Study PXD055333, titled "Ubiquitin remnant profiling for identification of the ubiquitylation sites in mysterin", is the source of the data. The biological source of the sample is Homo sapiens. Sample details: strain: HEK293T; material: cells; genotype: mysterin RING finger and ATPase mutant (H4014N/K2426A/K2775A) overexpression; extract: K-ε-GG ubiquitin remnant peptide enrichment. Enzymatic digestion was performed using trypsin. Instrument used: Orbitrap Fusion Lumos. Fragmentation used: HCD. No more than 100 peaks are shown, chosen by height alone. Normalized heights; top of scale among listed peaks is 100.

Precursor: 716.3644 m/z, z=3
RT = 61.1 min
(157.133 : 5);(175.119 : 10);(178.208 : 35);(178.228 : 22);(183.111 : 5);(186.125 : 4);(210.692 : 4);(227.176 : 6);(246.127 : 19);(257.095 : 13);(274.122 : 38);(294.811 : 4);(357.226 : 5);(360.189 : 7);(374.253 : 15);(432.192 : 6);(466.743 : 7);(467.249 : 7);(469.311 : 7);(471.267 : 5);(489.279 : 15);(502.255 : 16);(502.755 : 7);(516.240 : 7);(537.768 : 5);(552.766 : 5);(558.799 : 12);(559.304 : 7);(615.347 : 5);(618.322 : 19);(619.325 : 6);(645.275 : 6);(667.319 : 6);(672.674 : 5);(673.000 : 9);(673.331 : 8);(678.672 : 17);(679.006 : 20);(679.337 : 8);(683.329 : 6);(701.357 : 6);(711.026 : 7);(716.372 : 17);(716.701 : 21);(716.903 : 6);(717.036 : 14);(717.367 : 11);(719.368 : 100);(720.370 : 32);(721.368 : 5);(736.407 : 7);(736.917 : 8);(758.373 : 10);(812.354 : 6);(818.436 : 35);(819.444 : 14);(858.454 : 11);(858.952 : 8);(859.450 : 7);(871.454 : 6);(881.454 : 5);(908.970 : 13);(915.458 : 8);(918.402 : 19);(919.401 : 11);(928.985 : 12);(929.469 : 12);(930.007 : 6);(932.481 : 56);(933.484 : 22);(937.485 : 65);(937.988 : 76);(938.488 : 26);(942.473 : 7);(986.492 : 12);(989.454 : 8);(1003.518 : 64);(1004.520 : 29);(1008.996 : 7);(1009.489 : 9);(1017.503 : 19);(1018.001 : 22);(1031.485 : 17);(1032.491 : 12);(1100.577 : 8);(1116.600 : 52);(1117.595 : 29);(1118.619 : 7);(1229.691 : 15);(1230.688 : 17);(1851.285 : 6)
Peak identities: 719.368: y6, 937.988: y16^2 13C, 937.485: y16^2, 1003.518: y9, 932.481: y8, 1116.600: y10, 274.122: b2, 818.436: y7, 720.370: y6 13C, 1004.520: y9 13C, 1117.595: y10 13C, 938.488: y16^2 13C2, 1018.001: y17^2 13C, 933.484: y8 13C, 679.006: y17^3 13C, 246.127: a2, 1017.503: y17^2, 918.402: b7, 618.322: y5, 1230.688: y11 13C, 678.672: y17^3, 1031.485: b8, 1229.691: y11, 489.279: y4, 374.253: y3, 819.444: y7 13C, 908.970: y15^2, 1032.491: b8 13C, 558.799: y10^2, 986.492: y9-17, 919.401: b7 13C, 858.454: y14^2, 175.119: y1, 1009.489: y17-17^2 13C, 679.337: y17^3 13C2, 915.458: y8-17, 858.952: y14^2 13C, 736.407: y12^2, 1008.996: y17-17^2, 469.311: internal-K[GG]IL, 360.189: y6^2, 516.240: b8^2, 467.249: y8^2 13C, 466.743: y8^2, 559.304: y10^2 13C, 859.450: y14^2 13C2, 432.192: b4, 227.176: internal-IL, 619.325: y5 13C, 701.357: y6-18, 615.347: y11^2, 357.226: y3-17, 721.368: y6 13C2, 471.267: y4-18
Likeliest peptide: LC[Carbamidomethyl]GTDEK[GG]ILANVTEDAKR
Reliability: high, 99%
Lower-ranked matches: none
Calculated monoisotopic mass: 2146.0688 Da
Precursor error: +1.2 ppm
Cleavages seen: 15 of 17
Source protein: E3 ubiquitin-protein ligase RNF213 (RNF213, Q63HN8)
Taxon: Homo sapiens